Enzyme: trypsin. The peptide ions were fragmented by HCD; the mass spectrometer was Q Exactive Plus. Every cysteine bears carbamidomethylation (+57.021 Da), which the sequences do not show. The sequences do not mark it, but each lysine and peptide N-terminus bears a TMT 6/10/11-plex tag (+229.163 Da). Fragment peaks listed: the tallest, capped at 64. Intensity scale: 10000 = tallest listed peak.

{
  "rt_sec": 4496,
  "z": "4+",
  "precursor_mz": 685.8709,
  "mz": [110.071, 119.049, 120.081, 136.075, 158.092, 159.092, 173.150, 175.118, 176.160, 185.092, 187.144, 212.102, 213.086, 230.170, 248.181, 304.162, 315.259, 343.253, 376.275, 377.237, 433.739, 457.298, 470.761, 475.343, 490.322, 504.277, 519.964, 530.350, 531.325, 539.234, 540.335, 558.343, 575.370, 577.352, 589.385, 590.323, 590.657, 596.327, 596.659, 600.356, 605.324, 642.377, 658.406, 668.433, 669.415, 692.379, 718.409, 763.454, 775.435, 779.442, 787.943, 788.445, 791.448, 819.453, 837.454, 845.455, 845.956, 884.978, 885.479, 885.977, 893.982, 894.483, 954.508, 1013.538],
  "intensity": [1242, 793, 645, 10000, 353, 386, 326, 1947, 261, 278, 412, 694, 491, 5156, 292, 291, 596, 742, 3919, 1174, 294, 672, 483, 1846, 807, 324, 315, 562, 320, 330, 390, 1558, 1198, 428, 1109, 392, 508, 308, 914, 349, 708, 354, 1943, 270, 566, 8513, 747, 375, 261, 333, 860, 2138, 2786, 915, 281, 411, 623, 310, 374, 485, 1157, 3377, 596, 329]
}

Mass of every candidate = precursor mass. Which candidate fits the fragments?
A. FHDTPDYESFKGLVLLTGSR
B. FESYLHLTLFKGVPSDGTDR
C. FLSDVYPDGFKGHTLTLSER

C: FLSDVYPDGFKGHTLTLSER. b and y ions matched: 3 for A, 2 for B and 17 for C.

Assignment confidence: 99%
Interpreted peaks:
175.118 y1
304.162 y2
504.277 y4
605.324 y5
718.409 y6
819.453 y7
1013.538 y9
787.943 y12++
845.455 y13++
893.982 y14++
596.327 y14+++
377.237 b1
490.322 b2
577.352 b3
692.379 b4
791.448 b5
954.508 b6
158.092 y1-NH3
884.978 y14-H2O++
885.479 y14-NH3++
763.454 a5
185.092 int. PD-CO
213.086 int. PD
110.071 immonium H
120.081 immonium F
136.075 immonium Y
230.170 cleaved tag
845.956 y13++ iso1
885.977 y14-NH3++ iso1